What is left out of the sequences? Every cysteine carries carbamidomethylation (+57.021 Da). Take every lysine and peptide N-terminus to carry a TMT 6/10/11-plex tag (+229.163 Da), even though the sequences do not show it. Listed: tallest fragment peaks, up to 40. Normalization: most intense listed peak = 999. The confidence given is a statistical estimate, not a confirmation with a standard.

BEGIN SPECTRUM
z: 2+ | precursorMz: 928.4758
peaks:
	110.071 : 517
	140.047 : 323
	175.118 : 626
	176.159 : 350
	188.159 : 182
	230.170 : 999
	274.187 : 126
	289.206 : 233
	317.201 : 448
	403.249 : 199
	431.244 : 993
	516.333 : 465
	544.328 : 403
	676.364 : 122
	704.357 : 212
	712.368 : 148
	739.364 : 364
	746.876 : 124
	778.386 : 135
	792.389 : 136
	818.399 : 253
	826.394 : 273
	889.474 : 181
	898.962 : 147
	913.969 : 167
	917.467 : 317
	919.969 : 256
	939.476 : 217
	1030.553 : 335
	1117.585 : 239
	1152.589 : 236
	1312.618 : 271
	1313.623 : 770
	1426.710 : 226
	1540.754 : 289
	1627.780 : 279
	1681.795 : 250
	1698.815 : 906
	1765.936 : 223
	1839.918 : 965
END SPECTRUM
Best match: SNICGGVISPAHCVR
Confidence: confident
Mods: only the fixed ones; Elemental formula: C74[13C]4H131N24[15N]O23S2; Theoretical neutral mass: 1854.9396 Da; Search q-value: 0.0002; Protein's organism: Nematostella vectensis; Observed mass: 1854.937 Da
Ions assigned:
  110.071 imm(H)
  175.118 y1
  230.170 whole tag
  274.187 y2
  289.206 a1
  317.201 b1
  403.249 a2
  431.244 b2
  516.333 a3
  544.328 b3
  676.364 a4
  704.357 b4
  739.364 y6
  818.399 b6
  826.394 y7
  889.474 a7
  917.467 b7
  939.476 y8
  1030.553 b8
  1117.585 b9
  1152.589 y11
  1312.618 y12

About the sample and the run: Derived from Nematostella vectensis. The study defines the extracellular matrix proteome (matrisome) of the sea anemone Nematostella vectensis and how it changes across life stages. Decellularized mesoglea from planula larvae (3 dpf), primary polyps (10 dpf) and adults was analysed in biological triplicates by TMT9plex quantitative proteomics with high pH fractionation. Experimental condition: material: decellularized mesoglea (extracellular matrix). Protein digestion was performed with trypsin. The instrument was Q Exactive.